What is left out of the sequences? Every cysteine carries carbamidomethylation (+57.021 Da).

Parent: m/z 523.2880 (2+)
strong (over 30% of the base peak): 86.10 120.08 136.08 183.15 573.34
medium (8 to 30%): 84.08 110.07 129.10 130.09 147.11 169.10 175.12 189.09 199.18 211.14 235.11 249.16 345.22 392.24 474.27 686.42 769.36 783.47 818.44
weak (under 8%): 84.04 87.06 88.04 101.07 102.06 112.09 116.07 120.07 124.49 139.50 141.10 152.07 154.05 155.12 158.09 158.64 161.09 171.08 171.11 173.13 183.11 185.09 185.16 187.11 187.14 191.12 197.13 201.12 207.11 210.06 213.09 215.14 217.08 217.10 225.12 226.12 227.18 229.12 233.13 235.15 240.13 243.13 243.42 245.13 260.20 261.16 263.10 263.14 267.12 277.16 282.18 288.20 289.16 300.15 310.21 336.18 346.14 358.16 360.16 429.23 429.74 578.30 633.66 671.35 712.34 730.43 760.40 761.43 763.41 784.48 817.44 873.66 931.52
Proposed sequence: FDPLVEAVR
ID confidence: confident, 99%
Modified residues: none
Formula: C48H76N12O14
Monoisotopic mass: 1044.5604 Da
Error: +1.0 ppm
Matched intensity: 53%
Organism: Caenorhabditis elegans
Residues the ladder does not order: F1-D2, A7-V8
Assigned peaks: 84.04 (immonium E-H2O), 86.10 (immonium L/I), 88.04 (immonium D), 102.06 (immonium E), 112.09 (immonium R-NH3), 120.08 (immonium F), 158.09 (y1-NH3+), 171.11 (internal AV), 175.12 (y1+), 183.15 (internal PL-CO), 185.09 (internal DP-CO), 201.12 (internal VE-CO), 211.14 (internal PL), 213.09 (internal DP), 229.12 (internal VE), 235.11 (a2+), 263.10 (b2+), 300.15 (internal VEA), 310.21 (internal PLV), 345.22 (y3+), 392.24 (y7++), 474.27 (y4+), 573.34 (y5+), 686.42 (y6+), 783.47 (y7+)

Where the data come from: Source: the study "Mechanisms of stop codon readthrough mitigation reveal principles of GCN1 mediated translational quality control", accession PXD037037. The study covers Caenorhabditis elegans and Homo sapiens. Enzymatic digestion was performed using trypsin. Mass spectrometer Q Exactive HF, fragmentation HCD.